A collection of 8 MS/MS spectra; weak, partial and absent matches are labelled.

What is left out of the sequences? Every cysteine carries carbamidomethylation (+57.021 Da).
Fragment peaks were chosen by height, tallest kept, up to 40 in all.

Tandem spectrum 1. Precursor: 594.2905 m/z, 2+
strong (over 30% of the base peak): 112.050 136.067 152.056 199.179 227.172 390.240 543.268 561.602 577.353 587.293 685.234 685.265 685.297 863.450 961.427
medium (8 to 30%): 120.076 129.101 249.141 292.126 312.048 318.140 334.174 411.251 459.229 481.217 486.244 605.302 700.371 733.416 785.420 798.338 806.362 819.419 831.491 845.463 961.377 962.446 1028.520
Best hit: LIYLGAGTS(ph)GR [0.55] or LIYLGAGT(ph)SGR [0.35]
Organism: Escherichia coli
Peak labels (first sequence):
m/z 685.265: y7
m/z 961.427: y9
m/z 863.450: y9-H3PO4
m/z 587.293: y7-H3PO4
m/z 227.172: b2
m/z 390.240: b3
m/z 199.179: a2
m/z 700.371: y8-H3PO4
m/z 459.229: y5-H3PO4
m/z 481.217: y9++
m/z 798.338: y8
m/z 334.174: internal YLG

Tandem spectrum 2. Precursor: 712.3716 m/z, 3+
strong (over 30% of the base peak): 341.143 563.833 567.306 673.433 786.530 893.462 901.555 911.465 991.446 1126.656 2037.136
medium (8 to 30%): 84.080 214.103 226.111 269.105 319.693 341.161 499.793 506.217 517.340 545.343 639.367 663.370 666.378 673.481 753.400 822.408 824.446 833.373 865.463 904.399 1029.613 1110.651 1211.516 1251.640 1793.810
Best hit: RNNLS(ph)VSASPQDIGVLTRK [0.95]
Intensity explained: 60%
Organism: Escherichia coli
Peak labels:
m/z 673.433: y6
m/z 341.143: internal PQD
m/z 911.465: b9-H3PO4
m/z 1126.656: y10
m/z 901.555: y8
m/z 991.446: b9-H2O
m/z 567.306: b5-H3PO4
m/z 786.530: y7
m/z 563.833: y10++
m/z 833.373: b7-H2O
m/z 753.400: b7-H3PO4
m/z 1029.613: y9
m/z 517.340: y4
m/z 666.378: b6-H3PO4
m/z 904.399: b8-H2O
m/z 824.446: b8-H3PO4
m/z 84.080: K-NH3 immonium

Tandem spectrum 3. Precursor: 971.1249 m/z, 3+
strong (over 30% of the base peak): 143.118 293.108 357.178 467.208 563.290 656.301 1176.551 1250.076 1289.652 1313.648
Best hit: AVIESENS(ph)AERDQLLENLQEGMEVK [0.30] or AVIES(ph)ENSAERDQLLENLQEGMEVK [0.30]
Peak labels (first sequence):
m/z 1250.076: y21++
m/z 1176.551: y10
m/z 1289.652: y11
m/z 563.290: y5
m/z 143.118: a2
m/z 357.178: internal DQL

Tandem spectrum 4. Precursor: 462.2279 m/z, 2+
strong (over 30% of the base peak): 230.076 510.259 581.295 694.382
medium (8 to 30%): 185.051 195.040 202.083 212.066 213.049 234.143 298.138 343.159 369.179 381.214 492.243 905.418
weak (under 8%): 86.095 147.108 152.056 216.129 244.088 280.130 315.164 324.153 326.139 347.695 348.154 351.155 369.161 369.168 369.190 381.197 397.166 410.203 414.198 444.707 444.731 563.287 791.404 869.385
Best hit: DNLAEFSK [0.99]
Intensity explained: 77%
Organism: Escherichia coli
Peak labels:
m/z 581.295: y5
m/z 694.382: y6
m/z 510.259: y4
m/z 230.076: b2
m/z 234.143: y2
m/z 381.214: y3
m/z 492.243: y4-H2O
m/z 343.159: b3
m/z 212.066: b2-H2O
m/z 213.049: b2-NH3
m/z 202.083: a2
m/z 397.166: b4-NH3
m/z 315.164: a3
m/z 563.287: y5-H2O
m/z 791.404: y7-NH3
m/z 414.198: b4
m/z 348.154: internal AEF
m/z 347.695: y6++
m/z 86.095: L/I immonium
m/z 326.139: b3-NH3

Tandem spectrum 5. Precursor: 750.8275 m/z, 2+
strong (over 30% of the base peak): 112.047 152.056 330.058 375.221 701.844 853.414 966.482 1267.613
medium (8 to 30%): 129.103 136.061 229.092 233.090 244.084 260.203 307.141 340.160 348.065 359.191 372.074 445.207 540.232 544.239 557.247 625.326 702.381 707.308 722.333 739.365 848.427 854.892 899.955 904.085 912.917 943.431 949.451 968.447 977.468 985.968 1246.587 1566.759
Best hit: YS(ph)GFLNNYSDLK [0.99]
Intensity explained: 34%
Organism: Escherichia coli
Peak labels:
m/z 701.844: prec-H3PO4++
m/z 853.414: y7
m/z 966.482: y8
m/z 375.221: y3
m/z 739.365: y6
m/z 625.326: y5
m/z 722.333: y6-NH3
m/z 129.103: y1-H2O
m/z 233.090: b2-H3PO4
m/z 949.451: y8-NH3

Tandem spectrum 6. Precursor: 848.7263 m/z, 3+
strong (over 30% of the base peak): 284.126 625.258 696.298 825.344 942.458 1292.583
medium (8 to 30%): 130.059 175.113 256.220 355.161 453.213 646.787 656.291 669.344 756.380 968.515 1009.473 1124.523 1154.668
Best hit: S(ph)VLCIGGSWLVPADALEAGDYDR [0.80] or SVLCIGGS(ph)WLVPADALEAGDYDR [0.05]
Organism: Escherichia coli
Peak labels (first sequence):
m/z 696.298: y6
m/z 1292.583: y12
m/z 284.126: internal PAD
m/z 825.344: y7
m/z 625.258: y5
m/z 942.458: b9-H3PO4
m/z 453.213: y3
m/z 646.787: y12++
m/z 1009.473: y9
m/z 355.161: internal PADA
m/z 669.344: b7-H3PO4
m/z 756.380: b8-H3PO4

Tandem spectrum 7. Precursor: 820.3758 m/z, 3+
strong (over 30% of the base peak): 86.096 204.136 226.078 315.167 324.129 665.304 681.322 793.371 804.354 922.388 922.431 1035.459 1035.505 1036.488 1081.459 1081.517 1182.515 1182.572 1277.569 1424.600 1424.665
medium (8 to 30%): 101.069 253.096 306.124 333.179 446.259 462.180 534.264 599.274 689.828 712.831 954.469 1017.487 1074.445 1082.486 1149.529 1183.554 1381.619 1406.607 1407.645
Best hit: DHAPLMQEINQTGGYNDEIEGK [0.99]
Intensity explained: 55%
Organism: Escherichia coli
Peak labels:
m/z 793.371: b7
m/z 1081.459: y10
m/z 315.167: y3-H2O
m/z 1035.505: b9
m/z 324.129: b3
m/z 204.136: y2
m/z 1277.569: b11
m/z 86.096: L/I immonium
m/z 1182.515: y11
m/z 681.322: b12-NH3++
m/z 665.304: b6
m/z 1017.487: b9-H2O
m/z 1149.529: b10
m/z 1406.607: y13-H2O
m/z 446.259: y4
m/z 253.096: b2
m/z 306.124: b3-H2O
m/z 689.828: b12++
m/z 712.831: y13++
m/z 101.069: Q immonium
m/z 333.179: y3
m/z 534.264: b5

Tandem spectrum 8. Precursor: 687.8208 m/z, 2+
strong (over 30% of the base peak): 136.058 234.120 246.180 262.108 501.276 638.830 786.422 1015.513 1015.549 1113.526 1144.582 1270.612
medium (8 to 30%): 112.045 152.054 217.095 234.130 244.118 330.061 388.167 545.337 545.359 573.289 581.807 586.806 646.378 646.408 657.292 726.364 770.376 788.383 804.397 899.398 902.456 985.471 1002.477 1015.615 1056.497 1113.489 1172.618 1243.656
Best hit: NFGSGWT(ph)WLVK [0.85] or NFGS(ph)GWTWLVK [0.15]
Intensity explained: 34%
Organism: Escherichia coli
Peak labels (first sequence):
m/z 1015.549: y9-H3PO4
m/z 1113.526: y9
m/z 234.120: a2
m/z 638.830: prec-H3PO4++
m/z 246.180: y2
m/z 1056.497: y8
m/z 726.364: y5
m/z 545.337: y4
m/z 388.167: b4-H2O
m/z 581.807: y10-H3PO4++

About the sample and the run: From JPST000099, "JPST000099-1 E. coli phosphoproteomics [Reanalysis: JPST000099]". The sample was sourced from Escherichia coli. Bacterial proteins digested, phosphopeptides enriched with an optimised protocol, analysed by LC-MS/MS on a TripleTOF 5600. For digestion, trypsin was used. Recorded on TripleTOF 5600.